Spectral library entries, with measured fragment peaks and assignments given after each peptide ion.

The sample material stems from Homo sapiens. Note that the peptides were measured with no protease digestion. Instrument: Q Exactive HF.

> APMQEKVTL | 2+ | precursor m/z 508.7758
72.082, 0.49 [imm. V]
74.061, 0.17 [imm. T]
83.704, 0.47
83.711, 0.14
83.719, 0.12
84.081, 0.75 [imm. K-NH3]
86.097, 1.00 [imm. L/I]
104.053, 0.38 [imm. M]
109.065, 0.13
118.123, 0.14
120.081, 0.26
123.081, 0.20
129.103, 0.79
130.777, 0.13
130.788, 0.50
130.797, 0.12
132.102, 0.34 [y1]
136.076, 0.48
141.102, 0.82 [a2]
166.086, 0.25
169.097, 0.53 [b2]
183.150, 0.17
184.074, 0.12
201.106, 0.25
219.136, 0.36
233.150, 0.61 [y2]
240.134, 0.14
261.092, 0.17
357.212, 0.15 [int(EKV)]
473.179, 0.12
491.150, 0.14
491.188, 0.23
523.174, 0.13
616.311, 0.32
713.365, 0.13 [int(PMQEKV)]
717.414, 0.32 [y6]
782.415, 0.13
848.451, 0.32 [y7]
945.508, 0.57 [y8]
987.135, 0.14
Match confidence: firm, 99%

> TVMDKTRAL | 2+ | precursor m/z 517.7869
72.082, 0.12 [imm. V]
74.061, 0.11 [a1]
74.097, 0.06
83.688, 0.05
83.694, 0.07
83.703, 0.20
84.045, 0.07
84.081, 0.34 [imm. K-NH3]
86.097, 0.21 [imm. L/I]
87.045, 0.08
99.045, 0.05
100.113, 0.05
104.053, 0.10 [imm. M]
118.123, 0.05
120.081, 0.12
123.081, 0.06
129.103, 0.49
130.769, 0.08
130.783, 0.19
130.794, 0.09
136.076, 0.06
141.102, 0.20
166.087, 0.12
169.098, 0.16
171.113, 0.23
173.129, 0.87 [a2]
199.108, 0.34
201.124, 0.33 [b2]
219.136, 0.14
270.145, 0.15
417.728, 0.05 [y7²⁺]
460.287, 0.10 [y4]
588.384, 0.24 [y5]
668.335, 0.07
703.412, 0.30 [y6]
765.389, 1.00
834.450, 0.65 [y7]
836.426, 0.38
965.500, 0.05
1053.718, 0.05
Match confidence: firm, 99%